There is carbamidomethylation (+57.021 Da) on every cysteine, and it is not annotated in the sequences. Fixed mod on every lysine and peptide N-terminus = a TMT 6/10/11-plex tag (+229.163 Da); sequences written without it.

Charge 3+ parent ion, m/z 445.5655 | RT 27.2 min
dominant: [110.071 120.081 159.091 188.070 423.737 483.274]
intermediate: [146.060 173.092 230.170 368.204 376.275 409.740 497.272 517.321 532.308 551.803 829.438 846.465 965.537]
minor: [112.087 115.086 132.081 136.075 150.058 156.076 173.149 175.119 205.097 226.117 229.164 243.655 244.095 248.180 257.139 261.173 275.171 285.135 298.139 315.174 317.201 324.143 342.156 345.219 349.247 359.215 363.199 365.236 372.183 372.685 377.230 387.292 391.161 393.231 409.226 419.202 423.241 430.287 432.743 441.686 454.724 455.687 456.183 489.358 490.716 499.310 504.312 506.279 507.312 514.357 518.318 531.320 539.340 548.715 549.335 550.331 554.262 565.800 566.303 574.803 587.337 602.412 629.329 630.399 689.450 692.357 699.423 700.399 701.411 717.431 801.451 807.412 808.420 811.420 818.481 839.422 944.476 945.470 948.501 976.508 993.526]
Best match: YRPAEFHW, 98%
Molecular formula: C62[13C]4H88N15[15N]O14
Monoisotopic mass: 1333.6770 Da
Mass error: -1.8 ppm
Bonds covered: 6 of 7
Protein's organism: Homo sapiens
Peptide ends: one end was not made by the enzyme
Identified fragments: 110.071 (Imm-H), 112.087 (Imm-R-NH3), 120.081 (Imm-F), 136.075 (Imm-Y), 159.091 (Imm-W), 205.097 (y1+), 230.170 (tag ion), 257.139 (internal FH-CO), 275.171 (b2++), 285.135 (internal FH), 298.139 (internal PAE), 324.143 (y2-H2O+), 342.156 (y2+), 359.215 (b4++), 365.236 (a1+), 393.231 (b1+), 423.737 (b5++), 497.272 (b6++), 531.320 (b2-H2O+), 532.308 (b2-NH3+), 549.335 (b2+), 565.800 (b7++), 566.303 (b7++ isotope), 700.399 (b4-NH3+), 829.438 (b5-NH3+), 846.465 (b5+), 965.537 (a6+), 976.508 (b6-NH3+), 993.526 (b6+)

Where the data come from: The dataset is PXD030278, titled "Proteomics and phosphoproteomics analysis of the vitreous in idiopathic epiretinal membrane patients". Source organism: Homo sapiens. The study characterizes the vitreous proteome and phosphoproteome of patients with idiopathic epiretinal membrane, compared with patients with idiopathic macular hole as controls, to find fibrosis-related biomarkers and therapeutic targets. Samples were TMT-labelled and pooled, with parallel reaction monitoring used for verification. Sample details: material: vitreous humor. Digestion was done with trypsin. Which instrument and fragmentation? Orbitrap Exploris 480 and HCD.